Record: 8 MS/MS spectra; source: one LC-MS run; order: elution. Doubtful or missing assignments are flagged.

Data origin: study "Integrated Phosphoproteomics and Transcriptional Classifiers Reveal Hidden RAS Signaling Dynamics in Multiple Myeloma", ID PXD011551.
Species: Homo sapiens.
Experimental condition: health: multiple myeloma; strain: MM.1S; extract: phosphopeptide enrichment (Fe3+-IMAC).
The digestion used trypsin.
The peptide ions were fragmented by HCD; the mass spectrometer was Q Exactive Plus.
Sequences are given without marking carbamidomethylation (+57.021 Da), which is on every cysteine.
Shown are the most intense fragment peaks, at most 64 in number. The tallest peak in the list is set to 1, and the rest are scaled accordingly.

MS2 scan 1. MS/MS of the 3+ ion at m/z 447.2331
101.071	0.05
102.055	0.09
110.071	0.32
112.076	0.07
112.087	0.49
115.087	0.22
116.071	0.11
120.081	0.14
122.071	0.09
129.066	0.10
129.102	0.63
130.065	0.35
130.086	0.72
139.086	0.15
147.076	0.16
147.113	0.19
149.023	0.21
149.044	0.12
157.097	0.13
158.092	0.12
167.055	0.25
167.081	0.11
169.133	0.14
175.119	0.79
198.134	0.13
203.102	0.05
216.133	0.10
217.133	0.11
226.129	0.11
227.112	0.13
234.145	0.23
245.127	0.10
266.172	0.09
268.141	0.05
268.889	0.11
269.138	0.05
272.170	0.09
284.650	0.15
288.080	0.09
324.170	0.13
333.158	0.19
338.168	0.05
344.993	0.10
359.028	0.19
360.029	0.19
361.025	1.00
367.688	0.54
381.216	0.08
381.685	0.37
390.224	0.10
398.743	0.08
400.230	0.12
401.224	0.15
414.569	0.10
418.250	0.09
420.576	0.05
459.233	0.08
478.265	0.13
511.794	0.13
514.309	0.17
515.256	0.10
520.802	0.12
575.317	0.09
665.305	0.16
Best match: TTSRS[Phospho]PVLSRR
Certainty: strong, 85%
Other possibilities: TTS[Phospho]RSPVLSRR (very weak, 5%)
Calculated monoisotopic mass: 1338.6769 Da
Bonds covered: 4 of 10
Peak labels (first sequence): y1 = 175.12, Imm-R-17 = 112.09, y4-17 = 514.31, y3-17 = 401.22, y1-17 = 158.09, b5-98 = 515.26, precursor-98^3+ = 414.57, y3 = 418.25, y4^2+ = 266.17, y7-98^2+ = 398.74, b2 = 203.10

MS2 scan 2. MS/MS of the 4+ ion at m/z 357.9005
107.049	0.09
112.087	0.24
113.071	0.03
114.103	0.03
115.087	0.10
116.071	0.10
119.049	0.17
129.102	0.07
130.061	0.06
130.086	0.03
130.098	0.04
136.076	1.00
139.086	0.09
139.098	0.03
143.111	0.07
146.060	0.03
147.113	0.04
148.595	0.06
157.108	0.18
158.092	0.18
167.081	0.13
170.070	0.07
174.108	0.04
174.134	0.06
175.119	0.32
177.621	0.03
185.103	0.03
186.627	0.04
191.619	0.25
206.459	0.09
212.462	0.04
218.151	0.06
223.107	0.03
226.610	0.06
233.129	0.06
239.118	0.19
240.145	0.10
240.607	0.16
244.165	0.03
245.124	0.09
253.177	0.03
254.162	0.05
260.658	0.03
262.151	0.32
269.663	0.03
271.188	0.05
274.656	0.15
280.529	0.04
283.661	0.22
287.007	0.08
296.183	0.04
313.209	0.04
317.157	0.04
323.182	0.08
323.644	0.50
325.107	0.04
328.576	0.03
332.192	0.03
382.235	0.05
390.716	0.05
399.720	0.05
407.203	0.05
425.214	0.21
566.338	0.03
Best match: RRS[Phospho]PS[Phospho]PYYSR
Certainty: strong, 90%
Other possibilities: RRS[Phospho]PSPY[Phospho]YSR (very weak, 5%)
Calculated monoisotopic mass: 1427.5748 Da
Bonds covered: 5 of 9
Peak labels (first sequence): Imm-Y = 136.08, b5-98^2+ = 323.64, y1 = 175.12, y2 = 262.15, b3-98^2+ = 191.62, Imm-R-17 = 112.09, y3 = 425.21, b2^2+ = 157.11, y1-17 = 158.09, b3^2+ = 240.61, b4-98^2+ = 240.15, y2-17 = 245.12, b2-17^2+ = 148.60, y3-18 = 407.20, b2-17 = 296.18, b2 = 313.21

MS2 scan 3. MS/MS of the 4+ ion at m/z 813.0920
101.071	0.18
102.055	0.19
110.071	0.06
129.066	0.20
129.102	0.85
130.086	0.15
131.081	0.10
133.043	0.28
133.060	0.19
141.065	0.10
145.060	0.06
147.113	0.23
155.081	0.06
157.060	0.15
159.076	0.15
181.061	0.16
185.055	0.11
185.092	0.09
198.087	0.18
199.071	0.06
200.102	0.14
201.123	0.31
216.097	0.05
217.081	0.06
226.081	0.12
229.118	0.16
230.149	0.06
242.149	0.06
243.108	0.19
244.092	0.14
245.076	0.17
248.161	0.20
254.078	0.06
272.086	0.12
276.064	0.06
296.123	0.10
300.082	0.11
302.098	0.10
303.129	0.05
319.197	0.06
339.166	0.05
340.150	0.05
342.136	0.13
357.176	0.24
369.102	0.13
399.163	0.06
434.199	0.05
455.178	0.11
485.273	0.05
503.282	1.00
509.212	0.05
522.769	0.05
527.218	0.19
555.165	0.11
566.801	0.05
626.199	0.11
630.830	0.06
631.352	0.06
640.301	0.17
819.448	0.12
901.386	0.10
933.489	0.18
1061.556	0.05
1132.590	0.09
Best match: GTGSGGQLQDLDCS[Phospho]SSDDEGAAQNSTKPSATK
Certainty: very weak, 30%
Other possibilities: GTGSGGQLQDLDCSS[Phospho]SDDEGAAQNSTKPSATK (very weak, 25%); GTGSGGQLQDLDCSSS[Phospho]DDEGAAQNSTKPSATK (very weak, 25%); GTGS[Phospho]GGQLQDLDCSSSDDEGAAQNSTKPSATK (very weak, 5%)
Peak labels (first sequence): y5 = 503.28, y1-18 = 129.10, Imm-C(cam) = 133.04, int LQD = 357.18, y1 = 147.11, y2 = 248.16, Imm-E = 102.06, int GGQ = 243.11, b7-18 = 527.22, Imm-Q = 101.07, y9 = 933.49, b3-18 = 198.09, b8-18 = 640.30, y1-17 = 130.09, b2 = 159.08, int GAA = 200.10, b5-18 = 342.14, y8 = 819.45, int DEG = 302.10, b2-18 = 141.07, a2 = 131.08, y11 = 1132.59, y3 = 319.20, y2-18 = 230.15, y13^2+ = 630.83, b6-18 = 399.16, y11^2+ = 566.80, b3 = 216.10, y5-18 = 485.27, y10-17^2+ = 522.77, b4 = 303.13, y10 = 1061.56

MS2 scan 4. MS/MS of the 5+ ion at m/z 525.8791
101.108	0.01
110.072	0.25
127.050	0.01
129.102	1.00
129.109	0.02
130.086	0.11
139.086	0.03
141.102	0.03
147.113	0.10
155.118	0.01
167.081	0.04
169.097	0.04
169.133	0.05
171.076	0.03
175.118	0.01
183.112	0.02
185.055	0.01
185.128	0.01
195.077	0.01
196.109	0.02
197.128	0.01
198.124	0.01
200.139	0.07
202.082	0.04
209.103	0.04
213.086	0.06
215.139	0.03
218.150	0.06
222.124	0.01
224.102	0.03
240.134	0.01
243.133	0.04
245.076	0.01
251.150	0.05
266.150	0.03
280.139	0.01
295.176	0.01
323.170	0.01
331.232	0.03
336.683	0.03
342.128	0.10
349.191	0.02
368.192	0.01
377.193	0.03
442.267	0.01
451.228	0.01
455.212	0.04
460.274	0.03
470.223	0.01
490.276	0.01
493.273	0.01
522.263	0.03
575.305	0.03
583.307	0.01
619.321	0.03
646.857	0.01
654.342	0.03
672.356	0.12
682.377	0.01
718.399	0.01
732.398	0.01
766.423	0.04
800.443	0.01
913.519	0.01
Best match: AKTS[Phospho]PVKSNTPAAHLEIKPDELAK
Certainty: weak, 45%
Other possibilities: AKTSPVKSNT[Phospho]PAAHLEIKPDELAK (very weak, 35%); AKTSPVKS[Phospho]NTPAAHLEIKPDELAK (very weak, 10%); AKT[Phospho]SPVKSNTPAAHLEIKPDELAK (very weak, 5%)
Peak labels (first sequence): y1-18 = 129.10, Imm-H = 110.07, y6 = 672.36, y1-17 = 130.09, int PDE = 342.13, y1 = 147.11, b2 = 200.14, y2 = 218.15, y14^2+ = 766.42, int PDEL = 455.21, y4 = 460.27, int PAAHLE = 619.32, y3 = 331.23, int PAAH = 377.19, y6^2+ = 336.68, y6-18 = 654.34, y5 = 575.31, b2-17 = 183.11, int HLEI = 493.27, y7 = 800.44, y8 = 913.52, y4-18 = 442.27, Imm-K = 101.11, int PAAHL = 490.28, y12^2+ = 682.38, int AAH = 280.14, int PAA = 240.13, int AHLE = 451.23, y11^2+ = 646.86, int KPDE = 470.22

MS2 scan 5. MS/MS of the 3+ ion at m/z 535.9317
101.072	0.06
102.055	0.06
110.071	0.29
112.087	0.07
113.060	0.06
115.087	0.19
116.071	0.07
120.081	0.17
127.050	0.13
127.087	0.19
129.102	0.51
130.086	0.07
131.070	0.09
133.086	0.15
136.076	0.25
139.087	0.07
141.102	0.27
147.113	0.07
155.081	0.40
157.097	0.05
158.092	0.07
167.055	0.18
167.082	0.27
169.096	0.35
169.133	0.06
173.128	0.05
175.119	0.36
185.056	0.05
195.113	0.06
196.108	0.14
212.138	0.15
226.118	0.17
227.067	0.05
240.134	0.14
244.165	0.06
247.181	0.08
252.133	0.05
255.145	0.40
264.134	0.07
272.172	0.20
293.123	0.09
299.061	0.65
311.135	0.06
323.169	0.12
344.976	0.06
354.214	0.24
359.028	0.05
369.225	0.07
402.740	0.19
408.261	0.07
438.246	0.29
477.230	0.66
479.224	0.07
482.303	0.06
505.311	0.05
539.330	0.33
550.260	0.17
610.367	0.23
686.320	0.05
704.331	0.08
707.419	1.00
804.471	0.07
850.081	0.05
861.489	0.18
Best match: GS[Phospho]PSPAAPGPPAGPLPR
Certainty: moderate, 75%
Other possibilities: GSPS[Phospho]PAAPGPPAGPLPR (very weak, 25%)
Peak labels (first sequence): y7 = 707.42, y2-17 = 255.15, y1 = 175.12, y5 = 539.33, y7^2+ = 354.21, y6 = 610.37, y2 = 272.17, y8^2+ = 402.74, y9 = 861.49, int APG = 226.12, b7-98 = 550.26, int PAA = 240.13, b2-98 = 127.05, int APGP = 323.17, b9-98 = 704.33, y8 = 804.47, b6-98 = 479.22, Imm-R-17 = 112.09, y1-17 = 158.09, b4-98 = 311.14, y4 = 482.30, int PGP = 252.13

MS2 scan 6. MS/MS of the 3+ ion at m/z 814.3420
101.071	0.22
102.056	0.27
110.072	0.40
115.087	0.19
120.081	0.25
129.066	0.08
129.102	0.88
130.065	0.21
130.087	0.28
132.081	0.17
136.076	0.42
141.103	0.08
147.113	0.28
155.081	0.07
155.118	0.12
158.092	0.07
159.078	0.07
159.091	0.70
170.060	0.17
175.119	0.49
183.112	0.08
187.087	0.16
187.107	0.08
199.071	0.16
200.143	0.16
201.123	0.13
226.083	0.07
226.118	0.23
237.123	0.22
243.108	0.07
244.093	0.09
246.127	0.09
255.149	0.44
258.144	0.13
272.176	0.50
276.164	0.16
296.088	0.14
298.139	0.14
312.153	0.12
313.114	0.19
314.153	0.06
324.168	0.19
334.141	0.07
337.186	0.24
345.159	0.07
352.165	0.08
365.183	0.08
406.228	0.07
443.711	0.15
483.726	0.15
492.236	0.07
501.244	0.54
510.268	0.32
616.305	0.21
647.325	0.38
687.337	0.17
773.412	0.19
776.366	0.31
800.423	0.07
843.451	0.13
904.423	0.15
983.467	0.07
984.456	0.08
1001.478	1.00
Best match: WIS[Phospho]ENQDSADVDPQEHSFTR
Certainty: weak, 55%
Other possibilities: WISENQDS[Phospho]ADVDPQEHSFTR (very weak, 35%)
Peak labels (first sequence): y8 = 1001.48, Imm-W = 159.09, y8^2+ = 501.24, a2 = 272.18, y1 = 175.12, Imm-H = 110.07, y5 = 647.33, y4 = 510.27, y6 = 776.37, Imm-E = 102.06, Imm-F = 120.08, int PQ = 226.12, Imm-Q = 101.07, y5^2+ = 324.17, y2 = 276.16, y7-18^2+ = 443.71, y7 = 904.42, int VDP = 312.15, int EN = 244.09, y8-17 = 984.46, y8-18 = 983.47, int NQ = 243.11, int EN-18 = 226.08, y1-17 = 158.09, y8-18^2+ = 492.24, int SA = 159.08

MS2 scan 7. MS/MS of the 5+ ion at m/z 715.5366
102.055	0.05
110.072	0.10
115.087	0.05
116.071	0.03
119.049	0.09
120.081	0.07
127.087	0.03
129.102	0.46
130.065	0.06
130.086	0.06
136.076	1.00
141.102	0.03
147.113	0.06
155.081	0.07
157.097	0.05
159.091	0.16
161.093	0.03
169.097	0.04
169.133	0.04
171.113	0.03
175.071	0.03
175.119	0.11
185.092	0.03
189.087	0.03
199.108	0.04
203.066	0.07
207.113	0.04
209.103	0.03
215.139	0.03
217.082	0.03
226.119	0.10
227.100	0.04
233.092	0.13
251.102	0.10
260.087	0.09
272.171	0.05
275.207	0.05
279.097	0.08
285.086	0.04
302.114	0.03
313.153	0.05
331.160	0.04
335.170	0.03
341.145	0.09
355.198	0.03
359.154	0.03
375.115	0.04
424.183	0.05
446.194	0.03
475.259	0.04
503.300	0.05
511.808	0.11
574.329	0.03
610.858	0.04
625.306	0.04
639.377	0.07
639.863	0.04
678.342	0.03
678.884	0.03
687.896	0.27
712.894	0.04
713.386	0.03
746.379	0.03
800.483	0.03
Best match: TSSDSALHTSVMNPS[Phospho]PQDTYPGPTPPSILPSRR
Certainty: very weak, 20%
Other possibilities: TSS[Phospho]DSALHTSVMNPSPQDTYPGPTPPSILPSRR (very weak, 10%); TSSDSALHTSVMNPSPQDTY[Phospho]PGPTPPSILPSRR (very weak, 10%); TSSDS[Phospho]ALHTSVMNPSPQDTYPGPTPPSILPSRR (very weak, 5%)
Peak labels (first sequence): Imm-Y = 136.08, y13^2+ = 687.90, y9^2+ = 511.81, y1 = 175.12, Imm-H = 110.07, int PQD = 341.15, y9-17^2+ = 503.30, y11^2+ = 610.86, b2 = 189.09, a2 = 161.09

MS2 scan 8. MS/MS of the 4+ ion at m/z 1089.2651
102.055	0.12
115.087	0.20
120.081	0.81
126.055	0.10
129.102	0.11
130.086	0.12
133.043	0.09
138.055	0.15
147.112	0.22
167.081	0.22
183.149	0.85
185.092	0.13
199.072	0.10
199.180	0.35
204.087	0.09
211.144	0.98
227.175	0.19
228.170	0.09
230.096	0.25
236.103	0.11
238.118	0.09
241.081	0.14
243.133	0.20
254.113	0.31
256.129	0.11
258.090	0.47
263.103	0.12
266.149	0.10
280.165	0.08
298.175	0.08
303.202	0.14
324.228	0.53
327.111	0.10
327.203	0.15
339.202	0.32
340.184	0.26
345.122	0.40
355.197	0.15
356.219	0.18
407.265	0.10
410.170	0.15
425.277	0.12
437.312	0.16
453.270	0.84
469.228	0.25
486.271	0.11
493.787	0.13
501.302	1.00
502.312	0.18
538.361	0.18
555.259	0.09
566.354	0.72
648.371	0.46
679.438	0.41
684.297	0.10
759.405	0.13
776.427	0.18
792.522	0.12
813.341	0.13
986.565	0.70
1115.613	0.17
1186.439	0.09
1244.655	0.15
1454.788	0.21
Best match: IIPLLELPS[Phospho]VSEDDSEEEFFDAPCSPLEEPLQFPTGVK
Certainty: very weak, 35%
Other possibilities: IIPLLELPSVSEDDSEEEFFDAPCS[Phospho]PLEEPLQFPTGVK (very weak, 25%); IIPLLELPSVS[Phospho]EDDSEEEFFDAPCSPLEEPLQFPTGVK (very weak, 15%); IIPLLELPSVSEDDS[Phospho]EEEFFDAPCSPLEEPLQFPTGVK (very weak, 10%)
Peak labels (first sequence): y5 = 501.30, int PLLE = 453.27, Imm-F = 120.08, int PLLEL = 566.35, y9 = 986.57, b3 = 324.23, y6 = 648.37, b6 = 679.44, int PCS = 345.12, a2 = 199.18, int PLQ = 339.20, int ELP = 340.18, int PLEE = 469.23, y1 = 147.11, y13 = 1454.79, b2 = 227.18, int LLE = 356.22, y7 = 776.43, y10 = 1115.61, b4 = 437.31, int FFD = 410.17, y11 = 1244.66, int PTGV = 355.20, y3 = 303.20, y9^2+ = 493.79, y7-17 = 759.41, Imm-E = 102.06, b7 = 792.52, y1-17 = 130.09, int PTG = 256.13, int PLQF = 486.27, y1-18 = 129.10, int PCSPLE = 684.30, int PCS-18 = 327.11, int PCSPL = 555.26, y2-18 = 228.17, int PTG-18 = 238.12, Imm-C(cam) = 133.04, int SPL = 298.18, int SPL-18 = 280.17